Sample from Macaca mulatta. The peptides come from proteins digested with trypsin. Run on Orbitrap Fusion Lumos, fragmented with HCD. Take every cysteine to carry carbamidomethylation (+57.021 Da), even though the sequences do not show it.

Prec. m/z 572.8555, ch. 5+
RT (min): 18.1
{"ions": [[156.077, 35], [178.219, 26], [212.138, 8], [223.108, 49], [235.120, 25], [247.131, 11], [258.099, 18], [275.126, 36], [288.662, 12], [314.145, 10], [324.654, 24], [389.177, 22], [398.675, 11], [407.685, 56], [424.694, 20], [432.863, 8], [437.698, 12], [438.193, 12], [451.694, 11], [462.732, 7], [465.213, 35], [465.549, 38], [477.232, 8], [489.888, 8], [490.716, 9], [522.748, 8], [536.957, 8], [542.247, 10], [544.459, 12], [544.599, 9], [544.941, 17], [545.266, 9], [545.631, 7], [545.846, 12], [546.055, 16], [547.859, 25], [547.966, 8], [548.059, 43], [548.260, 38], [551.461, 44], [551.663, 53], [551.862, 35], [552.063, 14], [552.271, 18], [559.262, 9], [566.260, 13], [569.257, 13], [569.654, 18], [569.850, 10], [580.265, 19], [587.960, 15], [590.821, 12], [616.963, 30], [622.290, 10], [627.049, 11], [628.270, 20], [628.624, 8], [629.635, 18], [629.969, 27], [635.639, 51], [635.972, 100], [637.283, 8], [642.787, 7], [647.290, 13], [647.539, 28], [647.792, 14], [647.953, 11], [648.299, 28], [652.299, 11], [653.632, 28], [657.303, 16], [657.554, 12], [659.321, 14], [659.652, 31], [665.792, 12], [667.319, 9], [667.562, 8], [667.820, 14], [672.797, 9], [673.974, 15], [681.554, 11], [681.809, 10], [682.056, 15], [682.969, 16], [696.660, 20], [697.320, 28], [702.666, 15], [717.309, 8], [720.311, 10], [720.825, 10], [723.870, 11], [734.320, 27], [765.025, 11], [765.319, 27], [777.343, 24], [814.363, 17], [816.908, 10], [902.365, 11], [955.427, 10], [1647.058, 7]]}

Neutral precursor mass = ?
With 1.00728 as the proton mass, (m/z − 1.00728) × 5 = 2859.241 Da.

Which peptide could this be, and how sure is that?
HHSHEHHPHGHHPHAHHPHEHGTH (confidence 99%)

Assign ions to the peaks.
- y7++, 407.685
- y12+++ isotope, 465.549
- b2, 275.126
- y1, 156.077
- y12+++, 465.213
- y17+++, 653.632
- y12++, 697.320
- b12++, 734.320
- b6, 765.319
- b5, 628.270
- y10++, 580.265
- y7, 814.363
- b17+++, 682.969
- int. PHGHH, 566.260
- precursor-H2O^5, 569.257
- b11++, 665.792
- a2, 247.131
- b7, 902.365
- b7++, 451.694
- y7-H2O++, 398.675
- y3, 314.145
- b16++, 955.427
- y6, 717.309
- b16+++, 637.283
- y11+++, 432.863
- b12+++, 489.888

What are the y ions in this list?
y1, y3, y6, y7, y10, y11, y12 and y17.

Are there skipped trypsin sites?
It has none.

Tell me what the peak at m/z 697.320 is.
The peak at m/z 697.320 is the ion y12++, which here means the last 12 residues (PHAHHPHEHGTH), charge 2+.

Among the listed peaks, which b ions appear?
b2, b5, b6, b7, b11, b12, b16 and b17.